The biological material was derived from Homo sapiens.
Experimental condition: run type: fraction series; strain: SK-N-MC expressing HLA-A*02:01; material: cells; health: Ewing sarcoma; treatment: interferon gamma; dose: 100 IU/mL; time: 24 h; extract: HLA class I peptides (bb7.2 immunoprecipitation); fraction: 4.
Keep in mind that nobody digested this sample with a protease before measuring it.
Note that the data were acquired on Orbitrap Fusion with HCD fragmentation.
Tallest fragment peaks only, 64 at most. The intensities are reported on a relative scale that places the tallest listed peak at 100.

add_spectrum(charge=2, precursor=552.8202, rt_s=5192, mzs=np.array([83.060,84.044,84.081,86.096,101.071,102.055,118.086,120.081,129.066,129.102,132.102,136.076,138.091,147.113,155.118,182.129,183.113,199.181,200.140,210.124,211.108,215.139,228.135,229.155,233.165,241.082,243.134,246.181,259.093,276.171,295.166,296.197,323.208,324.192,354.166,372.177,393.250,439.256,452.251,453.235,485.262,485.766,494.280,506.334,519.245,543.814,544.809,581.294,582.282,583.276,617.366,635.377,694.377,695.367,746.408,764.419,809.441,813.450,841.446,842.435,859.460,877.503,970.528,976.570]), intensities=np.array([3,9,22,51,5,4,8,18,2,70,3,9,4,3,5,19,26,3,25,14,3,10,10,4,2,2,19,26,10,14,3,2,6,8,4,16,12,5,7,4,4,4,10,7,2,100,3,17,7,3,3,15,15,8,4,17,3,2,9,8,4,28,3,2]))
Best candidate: QVLEELFKV
How sure: 0.99
Alternatives: -
PTMs: none; Elemental formula: C52H85N11O15; Calculated monoisotopic mass: 1103.6227 Da; Mass error: +2.9 ppm; Protein: WD repeat and FYVE domain-containing protein 3 (WDFY3, Q8IZQ1); Protein positions: 2213-2221; Observed mass: 1103.626 Da; Residues whose order the peaks leave open: none
Fragment assignments:
imm E-H2O 84.044
imm K-NH3 84.081
imm L/I 86.096
a(1) 101.071
imm E 102.055
y(1) 118.086
imm F 120.081
a(2) 200.140
b(2)-H2O 210.124
b(2)-NH3 211.108
internal LE-CO 215.139
b(2) 228.135
y(2)-NH3 229.155
internal EE-H2O 241.082
internal LE 243.134
y(2) 246.181
internal EE 259.093
internal FK 276.171
b(3)-H2O 323.208
b(3)-NH3 324.192
internal LEE-H2O 354.166
internal LEE 372.177
y(3) 393.250
y(7)^2 439.256
b(4)-H2O 452.251
b(4)-NH3 453.235
internal LEEL 485.262
b(8)-NH3^2 485.766
b(8)^2 494.280
y(4) 506.334
internal EELF 519.245
prec-H2O^2 543.814
b(5)-H2O 581.294
b(5)-NH3 582.282
y(5)-H2O 617.366
y(5) 635.377
b(6)-H2O 694.377
b(6)-NH3 695.367
y(6)-H2O 746.408
y(6) 764.419
b(7)-H2O 841.446
b(7)-NH3 842.435
b(7) 859.460
y(7) 877.503
b(8)-NH3 970.528
y(8) 976.570